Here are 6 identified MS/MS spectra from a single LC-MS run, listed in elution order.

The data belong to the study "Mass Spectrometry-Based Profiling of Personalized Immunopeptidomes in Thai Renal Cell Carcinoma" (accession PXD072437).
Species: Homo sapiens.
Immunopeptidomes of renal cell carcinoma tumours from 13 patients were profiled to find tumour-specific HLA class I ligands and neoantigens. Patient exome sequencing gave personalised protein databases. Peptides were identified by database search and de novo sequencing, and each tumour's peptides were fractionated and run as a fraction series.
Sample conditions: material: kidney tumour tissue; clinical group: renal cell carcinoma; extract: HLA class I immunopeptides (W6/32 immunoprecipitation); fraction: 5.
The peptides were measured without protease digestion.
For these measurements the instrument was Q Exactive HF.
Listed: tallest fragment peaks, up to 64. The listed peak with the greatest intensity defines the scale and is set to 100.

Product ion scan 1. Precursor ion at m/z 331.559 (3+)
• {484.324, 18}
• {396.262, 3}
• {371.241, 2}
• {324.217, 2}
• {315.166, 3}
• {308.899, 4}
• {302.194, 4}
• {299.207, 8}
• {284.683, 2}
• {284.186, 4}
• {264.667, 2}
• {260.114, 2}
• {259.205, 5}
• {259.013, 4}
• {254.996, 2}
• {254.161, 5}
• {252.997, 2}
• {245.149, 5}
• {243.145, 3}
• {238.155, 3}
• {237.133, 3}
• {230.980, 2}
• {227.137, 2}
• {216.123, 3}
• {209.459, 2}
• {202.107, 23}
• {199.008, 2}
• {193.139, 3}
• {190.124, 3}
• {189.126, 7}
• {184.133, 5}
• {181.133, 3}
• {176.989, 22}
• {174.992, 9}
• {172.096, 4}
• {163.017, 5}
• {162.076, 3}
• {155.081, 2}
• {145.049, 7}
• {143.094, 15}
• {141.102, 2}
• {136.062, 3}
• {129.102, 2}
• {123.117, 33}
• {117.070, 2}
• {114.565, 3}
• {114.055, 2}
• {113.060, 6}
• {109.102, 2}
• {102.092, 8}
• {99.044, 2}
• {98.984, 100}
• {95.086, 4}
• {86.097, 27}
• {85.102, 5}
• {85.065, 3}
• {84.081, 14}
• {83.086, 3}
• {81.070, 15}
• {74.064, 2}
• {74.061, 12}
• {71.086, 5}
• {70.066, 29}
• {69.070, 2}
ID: KLGPLPRVL - 85%
Calculated mass: 991.6542 Da | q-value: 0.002
Peaks accounted for: 70.07 = P immonium; 84.08 = K-NH3 immonium; 86.10 = L/I immonium; 141.10 = b3-H2O++; 299.21 = b3; 396.26 = b4; 484.32 = y4

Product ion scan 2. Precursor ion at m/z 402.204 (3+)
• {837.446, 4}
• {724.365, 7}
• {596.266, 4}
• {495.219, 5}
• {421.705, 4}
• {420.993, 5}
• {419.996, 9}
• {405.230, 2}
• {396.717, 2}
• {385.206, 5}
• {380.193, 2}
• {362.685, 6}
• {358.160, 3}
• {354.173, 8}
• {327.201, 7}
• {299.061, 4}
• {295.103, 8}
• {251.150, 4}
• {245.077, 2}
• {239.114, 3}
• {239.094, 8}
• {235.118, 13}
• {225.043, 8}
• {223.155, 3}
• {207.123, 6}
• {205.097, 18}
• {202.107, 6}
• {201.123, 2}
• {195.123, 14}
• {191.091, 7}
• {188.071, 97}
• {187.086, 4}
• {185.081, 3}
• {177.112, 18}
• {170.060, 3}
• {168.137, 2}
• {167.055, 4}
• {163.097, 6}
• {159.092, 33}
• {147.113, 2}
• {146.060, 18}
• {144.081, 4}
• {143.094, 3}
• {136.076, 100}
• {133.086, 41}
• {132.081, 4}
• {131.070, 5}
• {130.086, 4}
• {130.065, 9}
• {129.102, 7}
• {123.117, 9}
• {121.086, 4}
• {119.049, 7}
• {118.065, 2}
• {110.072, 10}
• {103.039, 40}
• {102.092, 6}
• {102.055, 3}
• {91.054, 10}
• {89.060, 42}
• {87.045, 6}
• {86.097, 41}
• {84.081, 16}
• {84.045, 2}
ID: KTHLEDLYW - 95%
Calculated mass: 1203.5924 Da | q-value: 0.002
Peaks accounted for: 84.05 = E-H2O immonium; 84.08 = K-NH3 immonium; 86.10 = L/I immonium; 102.06 = E immonium; 110.07 = H immonium; 136.08 = Y immonium; 159.09 = W immonium; 187.09 = y1-H2O; 205.10 = y1; 354.17 = b6-NH3++; 358.16 = int(LED); 362.69 = b6++; 380.19 = int(HLE); 495.22 = int(HLED); 596.27 = y4; 724.37 = b6; 837.45 = b7

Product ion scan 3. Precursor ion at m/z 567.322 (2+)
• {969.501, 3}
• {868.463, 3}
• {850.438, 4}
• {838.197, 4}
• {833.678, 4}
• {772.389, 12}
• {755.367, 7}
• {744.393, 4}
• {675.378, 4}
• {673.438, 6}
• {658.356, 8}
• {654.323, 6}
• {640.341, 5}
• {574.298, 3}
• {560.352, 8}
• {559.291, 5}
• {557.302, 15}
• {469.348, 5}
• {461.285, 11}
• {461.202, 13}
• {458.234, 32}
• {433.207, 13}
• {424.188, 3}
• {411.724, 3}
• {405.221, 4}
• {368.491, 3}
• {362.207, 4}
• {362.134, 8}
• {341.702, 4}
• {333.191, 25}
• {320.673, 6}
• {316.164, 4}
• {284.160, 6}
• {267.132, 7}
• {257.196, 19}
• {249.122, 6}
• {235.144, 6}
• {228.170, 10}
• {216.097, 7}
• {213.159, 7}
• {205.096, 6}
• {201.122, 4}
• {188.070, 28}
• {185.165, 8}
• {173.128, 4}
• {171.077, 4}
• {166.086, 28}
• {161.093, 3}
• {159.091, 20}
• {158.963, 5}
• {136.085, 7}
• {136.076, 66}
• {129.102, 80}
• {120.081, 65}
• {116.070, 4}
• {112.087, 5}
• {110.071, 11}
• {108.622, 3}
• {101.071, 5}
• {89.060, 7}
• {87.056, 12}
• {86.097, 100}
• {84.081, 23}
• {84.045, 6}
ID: [Gln->pyro-Glu]-QSYVLVKKW - 99%
Calculated mass: 1132.6281 Da | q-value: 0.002
Peaks accounted for: 84.05 = a1; 84.08 = K-NH3 immonium; 86.10 = L/I immonium; 101.07 = Q immonium; 136.08 = Y immonium; 159.09 = W immonium; 171.08 = a2; 205.10 = y1; 316.16 = y2-NH3; 333.19 = y2; 362.13 = b3; 433.21 = a4; 461.20 = b4; 461.29 = y3; 469.35 = int(LVKK); 560.35 = y4; 673.44 = y5

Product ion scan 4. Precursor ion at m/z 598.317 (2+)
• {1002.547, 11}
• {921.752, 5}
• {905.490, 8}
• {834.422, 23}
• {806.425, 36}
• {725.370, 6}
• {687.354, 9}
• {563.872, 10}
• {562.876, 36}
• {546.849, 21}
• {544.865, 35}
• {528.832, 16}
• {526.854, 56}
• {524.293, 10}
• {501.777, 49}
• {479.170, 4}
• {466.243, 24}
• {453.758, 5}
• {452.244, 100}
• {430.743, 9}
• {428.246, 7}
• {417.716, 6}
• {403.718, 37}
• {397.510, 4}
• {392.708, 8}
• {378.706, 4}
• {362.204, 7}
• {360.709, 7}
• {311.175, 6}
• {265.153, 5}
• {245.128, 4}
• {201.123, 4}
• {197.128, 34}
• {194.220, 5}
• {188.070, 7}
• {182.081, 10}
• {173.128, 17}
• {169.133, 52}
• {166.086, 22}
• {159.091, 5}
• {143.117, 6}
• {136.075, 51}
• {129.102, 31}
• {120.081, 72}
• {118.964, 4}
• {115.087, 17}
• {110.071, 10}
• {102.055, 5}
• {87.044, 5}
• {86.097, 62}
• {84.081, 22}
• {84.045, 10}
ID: [Gln->pyro-Glu]-QQKRYFPVF - 99%
Calculated mass: 1194.6186 Da | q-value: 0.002
Peaks accounted for: 84.05 = a1; 84.08 = K-NH3 immonium; 120.08 = F immonium; 136.08 = Y immonium; 166.09 = y1; 265.15 = y2; 362.20 = y3; 417.72 = b6++; 466.24 = b7++; 524.29 = b4; 687.35 = b5; 806.43 = a6; 834.42 = b6

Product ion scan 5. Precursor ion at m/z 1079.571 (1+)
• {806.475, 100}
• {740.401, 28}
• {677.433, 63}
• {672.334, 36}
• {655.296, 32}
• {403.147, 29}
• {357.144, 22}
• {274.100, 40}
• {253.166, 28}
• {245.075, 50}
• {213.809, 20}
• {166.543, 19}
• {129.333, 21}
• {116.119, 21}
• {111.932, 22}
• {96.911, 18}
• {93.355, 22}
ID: GTDELRLLY - 90%
Calculated mass: 1078.5659 Da | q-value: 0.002
Peaks accounted for: 245.08 = int(DE); 274.10 = b3; 403.15 = b4; 655.30 = b6-NH3; 672.33 = b6; 677.43 = y5; 806.48 = y6

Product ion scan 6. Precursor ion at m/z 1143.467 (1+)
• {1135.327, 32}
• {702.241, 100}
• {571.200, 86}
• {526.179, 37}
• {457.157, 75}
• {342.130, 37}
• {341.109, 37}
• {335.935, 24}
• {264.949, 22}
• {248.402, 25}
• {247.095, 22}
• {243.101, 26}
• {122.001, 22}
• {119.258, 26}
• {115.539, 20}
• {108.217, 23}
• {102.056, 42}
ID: [Gln->pyro-Glu]-QTEDNMLFY - 98%
Calculated mass: 1142.4590 Da | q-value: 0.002
Peaks accounted for: 102.06 = E immonium; 342.13 = b3; 457.16 = b4; 571.20 = b5; 702.24 = b6